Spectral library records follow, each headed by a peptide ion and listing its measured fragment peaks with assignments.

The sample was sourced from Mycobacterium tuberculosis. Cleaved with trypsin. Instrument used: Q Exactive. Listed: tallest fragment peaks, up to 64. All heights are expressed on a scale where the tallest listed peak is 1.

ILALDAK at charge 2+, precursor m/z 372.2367
147.113 0.28 <y1>
157.132 0.30
171.111 0.26
175.118 0.25
185.129 0.33
187.347 0.31
199.181 0.77 <a2>
214.002 1.00
214.025 0.73
218.148 0.74 <y2>
233.742 0.25
255.308 0.23
274.443 0.28
285.008 0.66
300.153 0.28 <internal ALD>
333.176 0.25 <y3>
517.296 0.46 <y5>
642.695 0.26
677.681 0.27
Confidence: 0.95

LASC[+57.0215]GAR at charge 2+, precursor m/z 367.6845
143.221 0.08
149.044 0.12
157.134 0.47 <a2>
158.094 0.11 <y1-NH3>
167.056 0.12
175.118 0.25 <y1>
185.129 0.13 <b2>
213.948 0.36
213.975 0.29
217.107 0.11
303.179 0.23 <y3>
305.001 0.18
463.210 0.20 <y4>
487.916 0.11
550.242 1.00 <y5>
603.273 0.13 <y6-H2O>
621.273 0.65 <y6>
Confidence: 0.99

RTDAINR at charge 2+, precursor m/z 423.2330
153.606 0.21
158.092 0.25 <y1-NH3>
175.119 1.00 <y1>
213.810 0.81
213.837 0.71
255.106 0.24
272.134 0.30 <y2-NH3>
373.185 0.76 <b3>
444.218 0.28 <b4>
473.282 0.64 <y4>
557.307 0.27 <b5>
639.072 0.21
643.360 0.25
671.343 0.31 <b6>
672.334 0.25 <y6-NH3>
689.364 0.24 <y6>
749.565 0.21
Confidence: 0.99